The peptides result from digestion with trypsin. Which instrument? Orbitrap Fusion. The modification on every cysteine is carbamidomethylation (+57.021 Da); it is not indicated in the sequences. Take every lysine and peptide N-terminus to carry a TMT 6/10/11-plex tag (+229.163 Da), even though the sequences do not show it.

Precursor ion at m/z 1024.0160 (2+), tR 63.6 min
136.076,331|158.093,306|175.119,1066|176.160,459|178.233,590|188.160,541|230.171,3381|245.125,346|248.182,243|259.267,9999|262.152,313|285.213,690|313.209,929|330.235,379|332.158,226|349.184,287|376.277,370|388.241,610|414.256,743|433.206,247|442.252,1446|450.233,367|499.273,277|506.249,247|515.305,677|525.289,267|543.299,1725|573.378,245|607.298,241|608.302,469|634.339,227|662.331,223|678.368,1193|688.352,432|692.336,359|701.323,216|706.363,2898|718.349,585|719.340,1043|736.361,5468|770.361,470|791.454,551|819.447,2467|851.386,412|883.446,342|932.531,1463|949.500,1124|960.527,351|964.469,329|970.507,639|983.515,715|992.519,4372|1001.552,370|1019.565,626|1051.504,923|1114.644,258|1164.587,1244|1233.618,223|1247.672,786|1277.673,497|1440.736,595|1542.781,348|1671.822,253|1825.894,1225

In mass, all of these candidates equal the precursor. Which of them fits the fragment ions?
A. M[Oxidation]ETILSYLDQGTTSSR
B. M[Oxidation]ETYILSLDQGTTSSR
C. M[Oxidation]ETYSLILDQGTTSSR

The peptide is M[Oxidation]ETYILSLDQGTTSSR (B). The b and y ion matches total 11 for A, 16 for B and 13 for C.

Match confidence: 0.99
Marked peaks: 136.076 -> immonium Y | 158.093 -> y1-17 | 175.119 -> y1 | 230.171 -> tag ion | 245.125 -> y2-17 | 262.152 -> y2 | 332.158 -> y3-17 | 349.184 -> y3 | 433.206 -> y4-17 | 442.252 -> b2-64 | 450.233 -> y4 | 506.249 -> b2 | 543.299 -> b3-64 | 607.298 -> b3 | 608.302 -> y6 | 706.363 -> b4-64 | 718.349 -> y7-18 | 719.340 -> y7-17 | 736.361 -> y7 | 770.361 -> b4 | 819.447 -> b5-64 | 851.386 -> y8 | 883.446 -> b5 | 932.531 -> b6-64 | 964.469 -> y9 | 1019.565 -> b7-64 | 1051.504 -> y10 | 1164.587 -> y11 | 1247.672 -> b9-64 | 1277.673 -> y12 | 1440.736 -> y13